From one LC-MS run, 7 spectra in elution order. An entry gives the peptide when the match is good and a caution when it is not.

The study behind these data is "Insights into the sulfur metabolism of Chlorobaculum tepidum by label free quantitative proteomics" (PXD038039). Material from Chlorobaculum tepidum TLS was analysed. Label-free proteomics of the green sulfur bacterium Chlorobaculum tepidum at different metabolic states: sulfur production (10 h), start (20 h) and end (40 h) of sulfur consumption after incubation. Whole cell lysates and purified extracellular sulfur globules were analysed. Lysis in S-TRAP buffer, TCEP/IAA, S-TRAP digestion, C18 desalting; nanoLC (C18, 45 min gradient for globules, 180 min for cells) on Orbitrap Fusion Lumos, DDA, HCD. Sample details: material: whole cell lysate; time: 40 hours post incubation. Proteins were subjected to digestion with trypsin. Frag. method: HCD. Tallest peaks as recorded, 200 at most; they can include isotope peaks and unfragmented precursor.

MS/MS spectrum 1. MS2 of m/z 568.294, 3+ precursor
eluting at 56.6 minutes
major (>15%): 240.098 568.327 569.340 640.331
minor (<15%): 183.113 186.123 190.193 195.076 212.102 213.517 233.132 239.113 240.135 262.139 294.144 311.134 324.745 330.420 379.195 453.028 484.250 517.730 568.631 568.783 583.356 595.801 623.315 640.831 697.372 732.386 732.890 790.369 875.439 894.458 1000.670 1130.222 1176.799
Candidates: {"[-17.0265]-QQALAEGKKEEFVDK": 0.90}
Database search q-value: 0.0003
Ions assigned: 186.12 [internal GK], 212.10 [a2], 240.10 [b2], 262.14 [y2], 311.13 [b3], 595.80 [y10-H2O^2+], 640.33 [y11^2+], 640.83 [y11^2+ M+1], 732.39 [y13^2+], 732.89 [y13^2+ M+1], 894.46 [y7]

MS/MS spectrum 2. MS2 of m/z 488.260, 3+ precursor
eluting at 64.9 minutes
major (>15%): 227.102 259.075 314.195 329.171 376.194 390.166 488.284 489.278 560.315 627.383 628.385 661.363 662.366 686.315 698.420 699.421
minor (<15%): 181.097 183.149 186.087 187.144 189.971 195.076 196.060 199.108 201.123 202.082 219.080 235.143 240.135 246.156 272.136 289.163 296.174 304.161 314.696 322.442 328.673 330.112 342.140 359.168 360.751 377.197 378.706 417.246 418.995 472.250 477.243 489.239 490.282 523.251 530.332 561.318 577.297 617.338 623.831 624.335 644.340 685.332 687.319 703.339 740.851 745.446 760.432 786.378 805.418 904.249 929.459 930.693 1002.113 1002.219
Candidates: {"QGKPEYVTAISNR": 0.99}
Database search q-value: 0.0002
Ions assigned: 186.09 [b2], 199.11 [internal PE-CO], 201.12 [internal VT], 202.08 [internal SN], 227.10 [internal PE], 272.14 [y2-NH3], 289.16 [y2], 296.17 [b3-H2O], 359.17 [y3-NH3], 376.19 [y3], 377.20 [y3 M+1], 390.17 [internal PEY], 472.25 [y4-NH3], 523.25 [b5-NH3], 560.32 [y5], 561.32 [y5 M+1], 644.34 [y6-NH3], 661.36 [y6], 662.37 [y6 M+1], 685.33 [b6-H2O], 686.32 [b6-NH3], 687.32 [b6-NH3 M+1], 703.34 [b6], 760.43 [y7]
Further peaks fit a co-eluting peptide: EM[+15.9949]APLIER, charge 2, m/z 487.75; its peaks: 304.16 [y2], 417.25 [y3], 530.33 [y4], 627.38 [y5], 698.42 [y6]

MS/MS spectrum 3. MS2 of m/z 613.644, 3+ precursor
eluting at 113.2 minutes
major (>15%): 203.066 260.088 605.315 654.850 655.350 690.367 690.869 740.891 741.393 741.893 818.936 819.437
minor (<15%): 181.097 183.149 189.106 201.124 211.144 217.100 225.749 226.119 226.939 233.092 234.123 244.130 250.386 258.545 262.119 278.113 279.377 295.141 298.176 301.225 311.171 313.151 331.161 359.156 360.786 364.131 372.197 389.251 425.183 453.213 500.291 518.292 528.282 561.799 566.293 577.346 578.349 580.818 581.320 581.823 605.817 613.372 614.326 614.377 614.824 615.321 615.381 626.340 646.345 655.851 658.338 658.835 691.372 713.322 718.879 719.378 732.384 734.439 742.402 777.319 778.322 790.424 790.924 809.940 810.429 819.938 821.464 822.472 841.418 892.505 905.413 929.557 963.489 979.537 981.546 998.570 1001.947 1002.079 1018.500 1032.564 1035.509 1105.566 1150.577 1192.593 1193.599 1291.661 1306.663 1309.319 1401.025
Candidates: {"SDGVTAVSGYLRDETIR": 0.99}
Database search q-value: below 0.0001
Ions assigned: 201.12 [internal VT], 203.07 [b2], 226.12 [internal VSG-H2O], 244.13 [internal VSG], 260.09 [b3], 331.16 [a4], 359.16 [b4], 389.25 [y3], 518.29 [y4], 561.80 [y9^2+], 605.32 [y10^2+], 605.82 [y10^2+ M+1], 654.85 [y11^2+], 655.35 [y11^2+ M+1], 655.85 [y11^2+ M+2], 690.37 [y12^2+], 690.87 [y12^2+ M+1], 691.37 [y12^2+ M+2], 732.38 [y13-NH3^2+], 740.89 [y13^2+], 741.39 [y13^2+ M+1], 741.89 [y13^2+ M+2], 790.42 [y14^2+], 790.92 [y14^2+ M+1], 810.43 [y15-NH3^2+], 818.94 [y15^2+], 819.44 [y15^2+ M+1], 819.94 [y15^2+ M+2], 1105.57 [y9-NH3], 1192.59 [y10-NH3], 1193.60 [y10-NH3 M+1], 1291.66 [y11-NH3]

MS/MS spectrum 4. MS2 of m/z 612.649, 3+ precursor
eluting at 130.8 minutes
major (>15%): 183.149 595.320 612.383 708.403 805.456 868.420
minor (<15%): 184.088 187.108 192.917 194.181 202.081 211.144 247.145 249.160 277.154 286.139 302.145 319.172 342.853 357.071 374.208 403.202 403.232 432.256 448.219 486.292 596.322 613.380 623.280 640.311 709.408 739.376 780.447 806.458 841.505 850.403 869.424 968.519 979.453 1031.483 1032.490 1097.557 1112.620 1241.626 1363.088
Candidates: {"KYSNFVEYPIYIGSR": 0.99}
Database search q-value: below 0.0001
Ions assigned: 183.15 [internal PI-CO], 202.08 [internal SN], 211.14 [internal PI], 247.15 [internal FV], 249.16 [internal IY-CO], 277.15 [internal IY], 302.15 [y3-NH3], 319.17 [y3], 374.21 [internal YPI], 403.23 [y7^2+], 432.26 [y4], 448.22 [internal SNFV], 595.32 [y5], 596.32 [y5 M+1], 623.28 [b5-NH3], 640.31 [b5], 708.40 [y6], 709.41 [y6 M+1], 739.38 [b6], 805.46 [y7], 806.46 [y7 M+1], 850.40 [b7-H2O], 868.42 [b7], 869.42 [b7 M+1], 968.52 [y8], 1031.48 [b8], 1032.49 [b8 M+1], 1097.56 [y9], 1241.63 [b10]
Further peaks fit a co-eluting peptide: IGDVELIPLEK, charge 2, m/z 613.36; its peaks: 286.14 [b3], 486.29 [y4], 841.51 [y7], 1112.62 [y10]

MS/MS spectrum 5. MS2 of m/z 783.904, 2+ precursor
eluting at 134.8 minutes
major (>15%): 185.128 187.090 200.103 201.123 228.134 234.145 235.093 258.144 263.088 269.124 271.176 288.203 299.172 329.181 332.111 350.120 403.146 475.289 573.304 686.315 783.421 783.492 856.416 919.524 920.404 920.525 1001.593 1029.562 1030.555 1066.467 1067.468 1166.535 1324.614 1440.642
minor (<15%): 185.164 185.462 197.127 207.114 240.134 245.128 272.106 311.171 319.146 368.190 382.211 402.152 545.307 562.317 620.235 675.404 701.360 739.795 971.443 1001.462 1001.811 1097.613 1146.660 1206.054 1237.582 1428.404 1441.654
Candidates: {"MMSAVQPFISGAISK": 0.99}
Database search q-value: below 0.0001
Ions assigned: 234.15 [y2], 235.09 [a2], 240.13 [internal SAV-H2O], 258.14 [internal SAV], 263.09 [b2], 299.17 [internal AVQ], 329.18 [internal ISGA], 332.11 [b3-H2O], 350.12 [b3], 403.15 [b4-H2O], 475.29 [y5], 562.32 [y6], 573.30 [internal PFISGA], 675.40 [y7], 919.52 [y9], 920.53 [y9 M+1], 1029.56 [y10-H2O], 1030.56 [y10-NH3], 1146.66 [y11]

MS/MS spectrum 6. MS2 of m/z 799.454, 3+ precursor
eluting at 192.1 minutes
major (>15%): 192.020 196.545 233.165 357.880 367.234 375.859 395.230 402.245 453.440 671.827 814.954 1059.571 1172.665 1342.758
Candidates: {"[-17.0265]-QVAIIFIGTQGLLDSVDLKQVR": 0.90}
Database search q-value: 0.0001
Ions assigned: 367.23 [a4], 395.23 [b4], 402.25 [y3], 814.95 [y15^2+], 1059.57 [y9], 1172.67 [y10], 1342.76 [y12]

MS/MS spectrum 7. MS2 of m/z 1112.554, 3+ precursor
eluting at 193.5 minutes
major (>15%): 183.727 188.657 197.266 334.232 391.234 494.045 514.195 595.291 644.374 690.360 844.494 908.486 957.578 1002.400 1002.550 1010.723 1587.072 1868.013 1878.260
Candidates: {"INGMDISFVTSAKTDEEAYELLSLLGM[+15.9949]PFK": 0.60, "none of these": 0.40}
Ions assigned: 391.23 [y3], 514.20 [b5-NH3], 595.29 [y5], 644.37 [y6-CH4SO], 844.49 [y8-CH4SO], 908.49 [y8], 957.58 [y9-CH4SO]